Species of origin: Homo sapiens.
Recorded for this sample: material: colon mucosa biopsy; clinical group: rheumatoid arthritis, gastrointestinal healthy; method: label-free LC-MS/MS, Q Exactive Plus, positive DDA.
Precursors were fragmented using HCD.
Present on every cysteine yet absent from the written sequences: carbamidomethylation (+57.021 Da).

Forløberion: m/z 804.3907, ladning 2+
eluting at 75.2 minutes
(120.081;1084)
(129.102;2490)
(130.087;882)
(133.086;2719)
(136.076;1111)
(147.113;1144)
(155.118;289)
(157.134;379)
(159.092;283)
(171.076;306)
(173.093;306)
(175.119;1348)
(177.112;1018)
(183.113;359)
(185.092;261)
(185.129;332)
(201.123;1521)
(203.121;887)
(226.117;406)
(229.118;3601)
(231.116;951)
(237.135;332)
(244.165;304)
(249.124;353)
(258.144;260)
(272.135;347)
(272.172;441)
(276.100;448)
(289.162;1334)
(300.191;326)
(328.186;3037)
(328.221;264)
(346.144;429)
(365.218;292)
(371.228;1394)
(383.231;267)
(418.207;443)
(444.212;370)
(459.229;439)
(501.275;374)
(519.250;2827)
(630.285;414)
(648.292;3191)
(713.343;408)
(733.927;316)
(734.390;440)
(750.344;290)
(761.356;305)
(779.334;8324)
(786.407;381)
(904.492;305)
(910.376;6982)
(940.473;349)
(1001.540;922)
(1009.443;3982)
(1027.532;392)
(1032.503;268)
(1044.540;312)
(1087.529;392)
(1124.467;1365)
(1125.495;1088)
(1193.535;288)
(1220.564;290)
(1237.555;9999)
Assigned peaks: 175.119 = y1 +R; 289.162 = y2 +N; 418.207 = y3 +E; 519.250 = y4 +T; 648.292 = y5 +E; 779.334 = y6 +M; 910.376 = y7 +M; 1009.443 = y8 +V; 1124.467 = y9 +D; 1237.555 = y10 +L; 272.135 = y2-NH3; 630.285 = y5-H2O; 201.123 = internal LD-CO; 203.121 = internal VM-CO; 229.118 = internal LD; 231.116 = internal VM; 328.186 = internal LDV; 346.144 = internal DVM; 459.229 = internal LDVM
Proposed sequence: TLRLDVMMETENR
Certainty: 0.90
Calculated mass: 1606.7807 Da
Error: -8.6 ppm
Matched intensity: 67%
Protein match: Lysosomal alpha-glucosidase (GAA, P10253)
Organism: Homo sapiens
Stretches of unproven order: T1-R3